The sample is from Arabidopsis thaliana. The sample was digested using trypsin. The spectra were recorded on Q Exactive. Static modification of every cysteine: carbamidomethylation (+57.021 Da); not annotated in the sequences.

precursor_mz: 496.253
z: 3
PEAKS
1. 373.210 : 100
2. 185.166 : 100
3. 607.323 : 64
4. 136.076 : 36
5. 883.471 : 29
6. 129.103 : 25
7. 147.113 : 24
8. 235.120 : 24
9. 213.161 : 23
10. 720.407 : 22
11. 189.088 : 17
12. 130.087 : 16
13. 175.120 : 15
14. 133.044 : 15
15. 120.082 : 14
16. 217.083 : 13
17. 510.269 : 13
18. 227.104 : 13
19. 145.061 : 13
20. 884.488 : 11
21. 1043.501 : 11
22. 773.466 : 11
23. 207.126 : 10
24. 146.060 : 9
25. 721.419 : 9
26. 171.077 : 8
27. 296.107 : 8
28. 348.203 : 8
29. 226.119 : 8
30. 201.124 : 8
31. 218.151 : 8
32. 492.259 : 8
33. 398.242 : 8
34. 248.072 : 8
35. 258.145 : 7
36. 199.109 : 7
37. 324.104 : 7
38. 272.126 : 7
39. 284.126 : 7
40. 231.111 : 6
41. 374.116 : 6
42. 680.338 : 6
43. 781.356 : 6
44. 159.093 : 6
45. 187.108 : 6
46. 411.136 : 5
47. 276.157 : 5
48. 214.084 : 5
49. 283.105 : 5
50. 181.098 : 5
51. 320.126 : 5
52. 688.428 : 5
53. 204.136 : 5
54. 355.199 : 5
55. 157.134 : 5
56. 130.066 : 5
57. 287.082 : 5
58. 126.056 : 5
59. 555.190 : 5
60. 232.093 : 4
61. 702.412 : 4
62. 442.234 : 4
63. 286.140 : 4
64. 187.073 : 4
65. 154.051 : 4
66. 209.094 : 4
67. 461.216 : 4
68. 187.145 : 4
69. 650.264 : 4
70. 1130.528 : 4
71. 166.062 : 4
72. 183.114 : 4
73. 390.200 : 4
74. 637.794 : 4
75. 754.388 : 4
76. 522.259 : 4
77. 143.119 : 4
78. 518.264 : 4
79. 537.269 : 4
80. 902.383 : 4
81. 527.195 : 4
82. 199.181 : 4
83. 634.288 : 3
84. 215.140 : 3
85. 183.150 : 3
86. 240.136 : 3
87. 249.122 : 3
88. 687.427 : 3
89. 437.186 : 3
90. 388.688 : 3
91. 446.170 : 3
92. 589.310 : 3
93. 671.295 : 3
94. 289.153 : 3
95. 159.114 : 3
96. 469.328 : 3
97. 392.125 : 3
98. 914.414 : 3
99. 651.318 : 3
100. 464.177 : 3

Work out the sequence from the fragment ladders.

The neutral mass is 1485.737 Da for the 3+ precursor at m/z 496.253.

y series read C-terminus first; origin at water plus a proton (19.018):
y1 147.113: +128.095 = K
y2 276.157: +129.044 = E
y3 373.210: +97.053 = P
y4 510.269: +137.059 = H
y5 607.323: +97.054 = P
y6 720.407: +113.084 = L/I
y7 883.471: +163.064 = Y
y8 1043.501: +160.030 = C(+57.02)
y9 1130.528: +87.027 = S
Difference between MH+ and the last y ion: 356.22 = a stretch that the mass alone does not identify

Partial sequence: <356.22>SCYLPHPEK. I and L are not distinguished.

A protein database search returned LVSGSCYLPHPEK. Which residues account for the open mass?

356.22 = LVSG (calculated 356.206)
Its calculated mass is 1485.729 Da, and the precursor gives 1485.737.

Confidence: very strong
Fragment matches: y1-H2O at 129.10 | y2-NH3^2+ at 130.07 | y1-NH3 at 130.09 | immonium C(cam) at 133.04 | immonium Y at 136.08 | internal-SG at 145.06 | y1 at 147.11 | a2 at 185.17 | y3^2+ at 187.11 | internal-PE-CO at 199.11 | internal-PH-CO at 207.13 | internal-PE-H2O at 209.09 | b2 at 213.16 | internal-SGS-H2O at 214.08 | internal-PE at 227.10 | internal-SGS at 232.09 | internal-PH at 235.12 | internal-SC at 248.07 | y2-H2O at 258.15 | y2 at 276.16 | internal-CY-CO at 296.11 | internal-CY at 324.10 | internal-LPH at 348.20 | y3-H2O at 355.20 | y3 at 373.21 | internal-SGSC at 392.13 | internal-SCY at 411.14 | internal-CYL at 437.19 | y7^2+ at 442.23 | internal-PHPE at 461.22 | y4-H2O at 492.26 | y4 at 510.27 | y8^2+ at 522.26 | y5-H2O at 589.31 | y5 at 607.32 | y11^2+ at 637.79 | y6 at 720.41 | y7 at 883.47 | y8 at 1043.50 | y9 at 1130.53